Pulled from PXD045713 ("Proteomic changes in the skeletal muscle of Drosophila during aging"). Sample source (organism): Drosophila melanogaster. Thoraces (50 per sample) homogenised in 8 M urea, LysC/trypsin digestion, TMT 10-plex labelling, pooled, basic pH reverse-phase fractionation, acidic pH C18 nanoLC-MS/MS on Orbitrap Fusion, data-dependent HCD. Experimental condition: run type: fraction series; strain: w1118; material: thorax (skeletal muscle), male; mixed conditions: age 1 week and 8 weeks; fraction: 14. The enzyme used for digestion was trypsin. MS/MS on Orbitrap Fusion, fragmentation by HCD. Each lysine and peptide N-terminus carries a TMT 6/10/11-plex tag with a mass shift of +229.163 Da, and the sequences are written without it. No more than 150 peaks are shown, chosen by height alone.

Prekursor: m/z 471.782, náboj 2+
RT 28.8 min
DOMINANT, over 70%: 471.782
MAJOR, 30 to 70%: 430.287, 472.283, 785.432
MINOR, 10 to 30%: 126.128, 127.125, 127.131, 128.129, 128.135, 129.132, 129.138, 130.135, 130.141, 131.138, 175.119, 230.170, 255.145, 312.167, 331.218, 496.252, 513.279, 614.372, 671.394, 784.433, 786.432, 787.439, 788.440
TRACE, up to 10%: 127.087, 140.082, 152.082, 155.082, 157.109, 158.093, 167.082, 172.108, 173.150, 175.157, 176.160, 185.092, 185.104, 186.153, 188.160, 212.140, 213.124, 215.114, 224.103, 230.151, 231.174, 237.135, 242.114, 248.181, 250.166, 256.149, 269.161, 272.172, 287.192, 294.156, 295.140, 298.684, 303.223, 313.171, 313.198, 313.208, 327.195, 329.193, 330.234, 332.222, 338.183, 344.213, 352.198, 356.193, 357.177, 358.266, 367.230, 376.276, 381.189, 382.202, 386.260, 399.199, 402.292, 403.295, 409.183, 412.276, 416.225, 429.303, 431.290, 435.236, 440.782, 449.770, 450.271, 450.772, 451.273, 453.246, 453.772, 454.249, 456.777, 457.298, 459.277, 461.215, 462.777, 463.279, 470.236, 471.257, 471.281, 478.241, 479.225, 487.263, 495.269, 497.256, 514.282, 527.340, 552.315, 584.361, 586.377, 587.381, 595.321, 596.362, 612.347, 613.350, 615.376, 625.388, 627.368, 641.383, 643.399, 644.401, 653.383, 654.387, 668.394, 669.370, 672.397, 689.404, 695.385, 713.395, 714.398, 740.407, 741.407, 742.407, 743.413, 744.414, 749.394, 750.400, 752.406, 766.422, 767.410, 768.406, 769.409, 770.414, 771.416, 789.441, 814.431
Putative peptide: TVPSGPR (99%)
Modifications: only the fixed ones
Calculated mass: 941.5497 Da
Share of listed intensity explained: 70%
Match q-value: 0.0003
Source protein: LD23155p (Rbpn-5, Q9W2M0)
Protein positions: 600-606
Protein's organism: Drosophila melanogaster
Measured neutral mass: 941.549 Da
Annotation: y1+ (175.119), y2+ (272.172), y3+ (329.193), y4+ (416.225), y5+ (513.279), y6+ (612.347), b1+ (331.218), b2+ (430.287), b3+ (527.340), b4+ (614.372), b5+ (671.394), y1-H2O+ (157.109), y1-NH3+ (158.093), y2-NH3+ (255.145), y3-NH3+ (312.167), y4-NH3+ (399.199), y5-H2O+ (495.269), y5-NH3+ (496.252), y6-NH3+ (595.321), b2-H2O+ (412.276), b4-H2O+ (596.362), b5-H2O+ (653.383), a1+ (303.223), a2+ (402.292), a4+ (586.377), a5+ (643.399), p-H2O++ (462.777), p++ (471.782), internal-GP-CO (127.087), internal-GP (155.082), internal-PS-H2O (167.082), internal-PS (185.092), internal-PSG-H2O (224.103), internal-PSG (242.114), tag ion (230.170), reporter (126.128), reporter (127.125), reporter (127.131), reporter (128.129), reporter (128.135), reporter (129.132), reporter (129.138), reporter (130.135), reporter (130.141), reporter (131.138), tag ion M+1 (231.174), y2-NH3+ M+1 (256.149), y3-NH3+ M+1 (313.171), b1+ M+1 (332.222), a2+ M+1 (403.295), b2+ M+1 (431.290), p-H2O++ M+1 (463.279), p++ M+1 (472.283), y5-NH3+ M+1 (497.256), y5+ M+1 (514.282), a4+ M+1 (587.381), y6+ M+1 (613.350), b4+ M+1 (615.376), a5+ M+1 (644.401), b5-H2O+ M+1 (654.387), b5+ M+1 (672.397)